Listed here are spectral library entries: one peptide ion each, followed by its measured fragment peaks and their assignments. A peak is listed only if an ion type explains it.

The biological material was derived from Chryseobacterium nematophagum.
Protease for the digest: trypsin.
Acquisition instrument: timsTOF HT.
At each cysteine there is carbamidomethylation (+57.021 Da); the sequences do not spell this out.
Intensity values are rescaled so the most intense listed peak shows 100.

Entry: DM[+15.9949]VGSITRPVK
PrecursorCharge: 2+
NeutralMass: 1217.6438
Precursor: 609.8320
msms:
- mz: 263.068
  I: 4
  label: "b2"
- mz: 362.133
  I: 11
  label: "b3"
- mz: 419.161
  I: 3
  label: "b4"
- mz: 429.258
  I: 2
  label: "y8²⁺"
- mz: 478.800
  I: 2
  label: "y9²⁺"
- mz: 499.337
  I: 5
  label: "y4"
- mz: 552.313
  I: 9
  label: "y10²⁺"
- mz: 583.353
  I: 2
  label: "y5-NH3"
- mz: 600.382
  I: 15
  label: "y5"
- mz: 600.826
  I: 4
  label: "prec-H2O²⁺"
- mz: 713.459
  I: 10
  label: "y6"
- mz: 783.482
  I: 5
  label: "y7-NH3"
- mz: 800.500
  I: 15
  label: "y7"
- mz: 812.421
  I: 4
  label: "b8-CH4SO"
- mz: 839.508
  I: 6
  label: "y8-H2O"
- mz: 840.488
  I: 2
  label: "y8-NH3"
- mz: 857.520
  I: 95
  label: "y8"
- mz: 876.424
  I: 2
  label: "b8"
- mz: 938.575
  I: 3
  label: "y9-H2O"
- mz: 956.591
  I: 39
  label: "y9"
- mz: 1072.552
  I: 2
  label: "b10"
- mz: 1218.655
  I: 100
  label: "prec"
Confidence in the match: 0.99

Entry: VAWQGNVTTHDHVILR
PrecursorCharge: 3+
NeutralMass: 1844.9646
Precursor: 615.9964
msms:
- mz: 401.287
  I: 7
  label: "y3"
- mz: 542.273
  I: 4
  label: "b5"
- mz: 637.416
  I: 14
  label: "y5"
- mz: 681.368
  I: 71
  label: "y12²⁺"
- mz: 736.390
  I: 8
  label: "y13-H2O²⁺"
- mz: 736.887
  I: 20
  label: "y13-NH3²⁺"
- mz: 752.444
  I: 6
  label: "y6"
- mz: 865.439
  I: 4
  label: "y15-NH3²⁺"
- mz: 889.500
  I: 16
  label: "y7"
- mz: 990.555
  I: 6
  label: "y8"
- mz: 1091.593
  I: 23
  label: "y9"
- mz: 1304.719
  I: 10
  label: "y11"
- mz: 1344.698
  I: 7
  label: "y12-NH3"
- mz: 1361.734
  I: 100
  label: "y12"
- mz: 1471.765
  I: 4
  label: "y13-H2O"
- mz: 1489.795
  I: 34
  label: "y13"
- mz: 1558.775
  I: 4
  label: "b14"
- mz: 1658.836
  I: 8
  label: "y14-NH3"
- mz: 1675.868
  I: 36
  label: "y14"
- mz: 1746.912
  I: 16
  label: "y15"
Confidence in the match: 0.99